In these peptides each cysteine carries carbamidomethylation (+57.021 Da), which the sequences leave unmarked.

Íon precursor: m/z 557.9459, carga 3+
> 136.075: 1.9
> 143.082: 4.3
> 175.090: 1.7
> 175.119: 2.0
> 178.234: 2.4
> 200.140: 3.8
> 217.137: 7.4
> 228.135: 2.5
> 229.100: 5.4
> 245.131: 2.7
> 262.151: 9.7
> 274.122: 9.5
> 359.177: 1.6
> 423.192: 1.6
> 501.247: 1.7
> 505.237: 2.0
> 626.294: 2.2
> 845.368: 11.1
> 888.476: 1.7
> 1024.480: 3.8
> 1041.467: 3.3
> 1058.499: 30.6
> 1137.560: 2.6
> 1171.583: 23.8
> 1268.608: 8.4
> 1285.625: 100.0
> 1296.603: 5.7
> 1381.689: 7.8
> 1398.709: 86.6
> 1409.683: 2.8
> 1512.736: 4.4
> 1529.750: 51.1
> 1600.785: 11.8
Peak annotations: y_1 = 175.119; y_2 = 262.151; y_4 = 505.237; y_7 = 845.368; y_7²⁺ = 423.192; y_9 = 1058.499; y_10 = 1171.583; y_11 = 1285.625; y_12 = 1398.709; y_13 = 1529.750; y_14 = 1600.785; b_2 = 143.082; b_3 = 274.122; b_5 = 501.247; y_9-NH3 = 1041.467; y_11-NH3 = 1268.608; y_12-NH3 = 1381.689; y_13-NH3 = 1512.736; internal LN-CO = 200.140; internal ML-CO = 217.137; internal LN = 228.135; internal ML = 245.131; internal MLN = 359.177
Possible identities:
- AAMLNLGRPNENESR (prob. 99%)
PTMs: none
Elemental formula: C67H114N24O24S
Explained intensity: 93%
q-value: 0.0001
Order not fixed by the main ion series: G7-R8, P9-E11, N12-E13

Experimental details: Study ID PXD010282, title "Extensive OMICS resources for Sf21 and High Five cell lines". Organisms in this study: Spodoptera frugiperda and Trichoplusia ni. Sample details: strain: High Five; material: cells; extract: tryptic peptides, high pH reversed-phase prefractionated; method: MaxQuant Andromeda peak list, HCD FTMS. Proteolysis: trypsin. The peak lists were processed by MaxQuant, which moves fragments of known charge to their 1+ m/z.